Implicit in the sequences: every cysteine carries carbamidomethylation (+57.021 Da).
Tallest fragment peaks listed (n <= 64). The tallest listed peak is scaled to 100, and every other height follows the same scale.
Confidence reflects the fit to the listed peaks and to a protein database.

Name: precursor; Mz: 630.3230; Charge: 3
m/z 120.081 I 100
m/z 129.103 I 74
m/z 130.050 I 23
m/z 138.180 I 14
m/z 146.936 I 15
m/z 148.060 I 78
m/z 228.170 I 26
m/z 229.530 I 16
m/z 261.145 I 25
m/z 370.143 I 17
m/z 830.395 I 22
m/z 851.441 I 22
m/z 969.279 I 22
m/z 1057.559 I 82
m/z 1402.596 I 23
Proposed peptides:
1. VKPEIDVFEIGESNAIE | 90%
Modified residues: none | Formula: C84H133N19O30 | Theoretical neutral mass: 1887.9466 Da | Precursor error: +0.3 ppm | Explained intensity: 60% | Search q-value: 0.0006 | Protein: Delta(24)-sterol reductase (LOC113501990, A0A7E5WFF5) | Species: Trichoplusia ni | Order taken from the database: V1-K2, P3-E9, I10-A15
Peak labels: 120.081 (Imm-F), 1057.559 (b9), 148.060 (y1), 228.170 (b2), 261.145 (y2), 130.050 (y1-H2O)

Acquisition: Organisms in this study: Spodoptera frugiperda and Trichoplusia ni. Recorded for this sample: strain: High Five; material: cells; extract: tryptic peptides, high pH reversed-phase prefractionated; method: MaxQuant Andromeda peak list, HCD FTMS. Digestion of the proteins employed trypsin. Charge deconvolution was applied to those fragments whose charge was readable.